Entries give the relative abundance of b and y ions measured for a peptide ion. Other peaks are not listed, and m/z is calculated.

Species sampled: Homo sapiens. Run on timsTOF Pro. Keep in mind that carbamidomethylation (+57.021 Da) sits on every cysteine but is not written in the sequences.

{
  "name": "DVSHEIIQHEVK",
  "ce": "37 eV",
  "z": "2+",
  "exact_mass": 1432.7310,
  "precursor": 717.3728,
  "MZ": [375.224, 439.194, 512.283, 568.236, 640.341, 681.320, 753.425, 794.404, 866.509, 922.463, 995.552, 1059.522, 1132.611, 1219.643, 1287.633],
  "y": [36, 70, 29, 100, 50, 20, 22, 77, 63, 73, 40, 40, 47, 17, 8],
  "label": ["y3+", "b4+", "y4+", "b5+", "y5+", "b6+", "y6+", "b7+", "y7+", "b8+", "y8+", "b9+", "y9+", "y10+", "b11+"]
}

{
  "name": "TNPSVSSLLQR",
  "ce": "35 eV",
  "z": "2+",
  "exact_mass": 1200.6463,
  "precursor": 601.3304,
  "MZ": [400.183, 416.262, 529.346, 616.378, 703.410, 802.478, 889.510, 986.563],
  "y": [100, 36, 66, 69, 98, 67, 73, 56],
  "label": ["b4+", "y3+", "y4+", "y5+", "y6+", "y7+", "y8+", "y9+"]
}

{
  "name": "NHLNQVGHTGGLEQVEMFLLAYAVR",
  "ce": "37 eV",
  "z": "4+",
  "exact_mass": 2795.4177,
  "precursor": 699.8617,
  "MZ": [345.224, 365.193, 479.236, 501.249, 508.288, 558.271, 579.325, 607.295, 614.813, 679.334, 692.409, 706.363, 743.363, 763.385, 792.898, 805.493, 857.419, 922.939, 952.561, 996.473, 1083.602, 1212.645, 1228.618],
  "y": [32, 41, 32, 42, 50, 21, 57, 17, 45, 100, 54, 16, 73, 31, 32, 30, 45, 32, 39, 36, 9, 15, 11],
  "label": ["y3+", "b3+", "b4+", "b9++", "y4+", "b11++", "y5+", "b5+", "b12++", "b13++", "y6+", "b6+", "b14++", "b7+", "b15++", "y7+", "b16++", "b17++", "y8+", "b18++", "y9+", "y10+", "b12+"]
}

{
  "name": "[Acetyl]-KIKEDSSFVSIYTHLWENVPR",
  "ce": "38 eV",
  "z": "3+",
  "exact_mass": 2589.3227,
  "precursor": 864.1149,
  "MZ": [576.301, 656.361, 800.405, 839.428, 895.970, 967.992, 1025.505, 1076.562],
  "y": [36, 64, 54, 39, 60, 100, 51, 80],
  "label": ["y9++", "b5+", "y6+", "b14++", "b15++", "y16++", "y17++", "b9+"]
}

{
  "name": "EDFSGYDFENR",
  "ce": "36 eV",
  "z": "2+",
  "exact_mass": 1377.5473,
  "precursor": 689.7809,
  "MZ": [418.204, 565.273, 680.300, 843.363, 900.385, 987.417, 1134.485],
  "y": [99, 62, 100, 62, 42, 46, 50],
  "label": ["y3+", "y4+", "y5+", "y6+", "y7+", "y8+", "y9+"]
}

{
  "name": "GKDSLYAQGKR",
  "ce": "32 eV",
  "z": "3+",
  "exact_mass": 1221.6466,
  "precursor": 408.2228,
  "MZ": [360.235, 388.183, 488.294, 559.331, 722.394, 835.478],
  "y": [61, 70, 93, 77, 100, 42],
  "label": ["y3+", "b4+", "y4+", "y5+", "y6+", "y7+"]
}

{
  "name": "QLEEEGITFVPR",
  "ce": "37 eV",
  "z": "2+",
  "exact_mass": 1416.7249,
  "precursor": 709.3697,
  "MZ": [371.193, 371.240, 518.309, 619.356, 629.278, 686.299, 732.440, 789.462, 799.383, 918.504, 1047.499, 1047.547, 1176.589],
  "y": [50, 27, 54, 100, 39, 50, 32, 78, 29, 79, 28, 76, 42],
  "label": ["b3+", "y3+", "y4+", "y5+", "b5+", "b6+", "y6+", "y7+", "b7+", "y8+", "b9+", "y9+", "y10+"]
}

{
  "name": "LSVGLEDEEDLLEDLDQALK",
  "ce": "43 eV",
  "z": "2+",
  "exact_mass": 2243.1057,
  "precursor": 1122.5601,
  "MZ": [357.213, 459.293, 470.297, 574.320, 599.340, 714.367, 802.430, 843.409, 931.473, 1044.557, 1087.479, 1272.668, 1530.753],
  "y": [100, 62, 41, 56, 36, 47, 26, 40, 27, 13, 26, 12, 57],
  "label": ["b4+", "y4+", "b5+", "y5+", "b6+", "b7+", "y7+", "b8+", "y8+", "y9+", "b10+", "y11+", "y13+"]
}

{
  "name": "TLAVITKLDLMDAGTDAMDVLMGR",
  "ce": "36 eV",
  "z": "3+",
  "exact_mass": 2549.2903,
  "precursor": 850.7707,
  "MZ": [286.176, 363.181, 385.245, 476.265, 498.329, 575.333, 599.376, 676.303, 690.360, 821.401, 892.438, 955.582, 1007.465, 1026.992, 1068.666, 1083.534, 1133.068, 1165.534, 1168.587, 1482.639],
  "y": [64, 99, 35, 29, 85, 78, 70, 49, 100, 86, 80, 41, 65, 80, 49, 75, 79, 33, 81, 53],
  "label": ["b3+", "y3+", "b4+", "y4+", "b5+", "y5+", "b6+", "y13++", "y6+", "y7+", "y8+", "b9+", "y9+", "y19++", "b10+", "y20++", "y21++", "y11+", "y22++", "y14+"]
}

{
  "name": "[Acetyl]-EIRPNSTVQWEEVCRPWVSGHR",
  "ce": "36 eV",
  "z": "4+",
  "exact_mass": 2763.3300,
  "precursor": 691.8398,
  "MZ": [691.839, 691.841, 756.360, 756.362, 885.909, 1013.489, 1155.060, 1253.627],
  "y": [81, 75, 78, 46, 100, 45, 87, 67],
  "label": ["b11++", "y11++", "b12++", "y12++", "b14++", "y16++", "b18++", "b10+"]
}

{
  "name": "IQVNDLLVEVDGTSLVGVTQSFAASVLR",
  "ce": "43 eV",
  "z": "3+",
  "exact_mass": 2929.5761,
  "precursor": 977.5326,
  "MZ": [474.303, 540.296, 545.341, 570.288, 616.378, 667.875, 683.372, 763.446, 796.456, 850.478, 895.525, 978.537, 1079.584, 1124.613, 1235.674, 1334.743],
  "y": [39, 84, 33, 61, 40, 83, 56, 29, 33, 48, 46, 52, 25, 100, 60, 32],
  "label": ["y4+", "y10++", "y5+", "b5+", "y6+", "y13++", "b6+", "y7+", "b7+", "y8+", "b8+", "y9+", "y10+", "y22++", "y12+", "y13+"]
}

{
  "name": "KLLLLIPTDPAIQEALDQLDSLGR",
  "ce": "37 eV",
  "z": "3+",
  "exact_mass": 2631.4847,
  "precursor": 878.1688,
  "MZ": [432.257, 468.354, 504.329, 508.772, 544.291, 547.283, 581.438, 588.374, 608.812, 644.916, 660.367, 672.841, 694.523, 708.945, 729.383, 773.466, 788.426, 808.985, 813.428, 865.527, 892.623, 903.453, 969.992, 987.070, 1007.650, 1016.537, 1026.534, 1043.612, 1087.574, 1175.740, 1201.183, 1216.617, 1288.824, 1344.675, 1416.882, 1616.962],
  "y": [36, 41, 46, 37, 49, 59, 24, 32, 34, 44, 45, 52, 100, 39, 59, 43, 11, 92, 45, 6, 28, 61, 34, 33, 36, 51, 28, 30, 22, 11, 43, 20, 25, 38, 22, 22],
  "label": ["y4+", "b4+", "b9++", "y9++", "y10++", "y5+", "b5+", "b11++", "y11++", "b12++", "y6+", "y12++", "b6+", "b13++", "y13++", "b14++", "y7+", "b15++", "y15++", "b16++", "b8+", "y8+", "y18++", "b18++", "b9+", "y9+", "y19++", "b19++", "y10+", "b11+", "b22++", "y11+", "b12+", "y12+", "b13+", "b15+"]
}

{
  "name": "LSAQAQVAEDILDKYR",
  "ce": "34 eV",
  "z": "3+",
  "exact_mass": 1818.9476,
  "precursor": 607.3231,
  "MZ": [400.219, 461.753, 466.277, 526.275, 561.793, 581.304, 611.327, 675.357, 694.388, 710.875, 774.904, 807.472, 853.939, 922.499, 1051.542, 1122.579, 1221.647, 1349.706],
  "y": [42, 60, 100, 50, 50, 15, 27, 38, 51, 45, 34, 31, 36, 47, 24, 34, 34, 28],
  "label": ["b4+", "y7++", "y3+", "y8++", "y9++", "y4+", "y10++", "y11++", "y5+", "y12++", "y13++", "y6+", "y15++", "y7+", "y8+", "y9+", "y10+", "y11+"]
}

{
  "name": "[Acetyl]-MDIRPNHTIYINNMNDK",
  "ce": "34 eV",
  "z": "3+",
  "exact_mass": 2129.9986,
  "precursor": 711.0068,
  "MZ": [262.140, 376.183, 453.716, 504.240, 507.223, 558.270, 642.314, 735.309, 769.366, 848.393, 878.419, 921.968, 979.481, 1007.473, 1011.456, 1124.541, 1283.620],
  "y": [68, 68, 64, 100, 40, 47, 42, 48, 55, 55, 63, 25, 70, 18, 47, 41, 13],
  "label": ["y2+", "y3+", "b7++", "b8++", "y4+", "b4+", "b10++", "y6+", "b6+", "y7+", "b14++", "y15++", "y16++", "b8+", "y8+", "y9+", "b10+"]
}